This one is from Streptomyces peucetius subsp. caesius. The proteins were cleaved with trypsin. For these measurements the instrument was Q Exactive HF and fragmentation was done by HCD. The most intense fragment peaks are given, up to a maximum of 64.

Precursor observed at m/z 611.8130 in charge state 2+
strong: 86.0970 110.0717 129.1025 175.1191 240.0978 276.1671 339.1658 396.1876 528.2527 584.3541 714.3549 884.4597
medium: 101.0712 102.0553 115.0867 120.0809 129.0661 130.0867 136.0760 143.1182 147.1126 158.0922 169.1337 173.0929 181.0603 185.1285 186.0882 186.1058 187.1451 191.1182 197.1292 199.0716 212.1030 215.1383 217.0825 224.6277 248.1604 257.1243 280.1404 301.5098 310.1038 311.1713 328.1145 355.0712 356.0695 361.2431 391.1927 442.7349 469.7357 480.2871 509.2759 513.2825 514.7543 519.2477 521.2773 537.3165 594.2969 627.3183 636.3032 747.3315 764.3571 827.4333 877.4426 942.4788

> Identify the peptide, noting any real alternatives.
[-17.0265]-QQVGLSVHDTR
Certainty: confident, 99%

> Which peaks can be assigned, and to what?
y1 = 175.1191 | y2 = 276.1671 | y3 = 391.1927 | y4 = 528.2527 | y5 = 627.3183 | y6 = 714.3549 | y7 = 827.4333 | y8 = 884.4597 | y8(2+) = 442.7349 | b2 = 240.0978 | b3 = 339.1658 | b4 = 396.1876 | b5 = 509.2759 | y1-NH3 = 158.0922 | a2 = 212.1030 | a3 = 311.1713 | imm(L/I) = 86.0970 | imm(Q) = 101.0712 | imm(H) = 110.0717
Probable co-eluting peptide: ESEIQDC[+57.0215]LTK [z=2] - y1 = 147.1126 | b2 = 217.0825 | y2 = 248.1604 | y3 = 361.2431 | y4 = 521.2773 | y5 = 636.3032 | y6 = 764.3571 | y7 = 877.4426